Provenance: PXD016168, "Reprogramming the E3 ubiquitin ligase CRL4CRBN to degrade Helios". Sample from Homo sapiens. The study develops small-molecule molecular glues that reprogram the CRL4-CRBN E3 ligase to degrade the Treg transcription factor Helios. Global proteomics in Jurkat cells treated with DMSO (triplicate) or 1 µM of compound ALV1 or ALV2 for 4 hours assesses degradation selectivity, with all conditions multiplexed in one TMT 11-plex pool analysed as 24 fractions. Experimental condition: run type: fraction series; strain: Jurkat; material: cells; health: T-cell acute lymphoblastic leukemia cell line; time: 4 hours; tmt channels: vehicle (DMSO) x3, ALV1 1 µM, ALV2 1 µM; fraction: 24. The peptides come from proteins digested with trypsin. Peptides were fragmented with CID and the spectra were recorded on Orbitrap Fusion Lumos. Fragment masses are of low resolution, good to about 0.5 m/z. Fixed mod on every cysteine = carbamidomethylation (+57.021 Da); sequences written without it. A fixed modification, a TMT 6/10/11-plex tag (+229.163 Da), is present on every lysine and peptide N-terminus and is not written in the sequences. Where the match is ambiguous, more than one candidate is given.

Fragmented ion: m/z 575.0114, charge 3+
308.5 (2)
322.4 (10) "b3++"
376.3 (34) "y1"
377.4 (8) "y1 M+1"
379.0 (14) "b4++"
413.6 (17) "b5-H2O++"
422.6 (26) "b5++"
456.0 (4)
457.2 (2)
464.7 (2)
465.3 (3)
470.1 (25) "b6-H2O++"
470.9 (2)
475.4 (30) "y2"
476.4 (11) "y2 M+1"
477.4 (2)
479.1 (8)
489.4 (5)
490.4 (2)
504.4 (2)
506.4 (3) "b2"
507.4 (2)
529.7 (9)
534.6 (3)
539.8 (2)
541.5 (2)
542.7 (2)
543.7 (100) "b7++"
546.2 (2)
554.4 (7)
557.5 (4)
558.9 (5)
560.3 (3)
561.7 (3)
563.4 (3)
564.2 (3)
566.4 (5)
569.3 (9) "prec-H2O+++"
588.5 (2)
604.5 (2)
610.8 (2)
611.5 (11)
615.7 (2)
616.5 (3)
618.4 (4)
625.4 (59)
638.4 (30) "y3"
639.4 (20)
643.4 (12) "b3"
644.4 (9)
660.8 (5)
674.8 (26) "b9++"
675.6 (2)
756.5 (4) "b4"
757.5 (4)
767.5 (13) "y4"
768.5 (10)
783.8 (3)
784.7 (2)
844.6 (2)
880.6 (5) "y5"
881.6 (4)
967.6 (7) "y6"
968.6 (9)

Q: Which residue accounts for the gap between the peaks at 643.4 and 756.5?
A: The spacing comes out at 113.1. That corresponds to leucine or isoleucine (L/I), residue mass 113.1.

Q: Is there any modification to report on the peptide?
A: No, none.

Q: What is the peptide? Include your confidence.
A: IYHISLEYVK
ID confidence: 0.99
Not ruled out: none found

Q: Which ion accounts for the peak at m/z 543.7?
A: m/z 543.7 represents b7++, namely the first 7 residues (IYHISLE), charge 2+.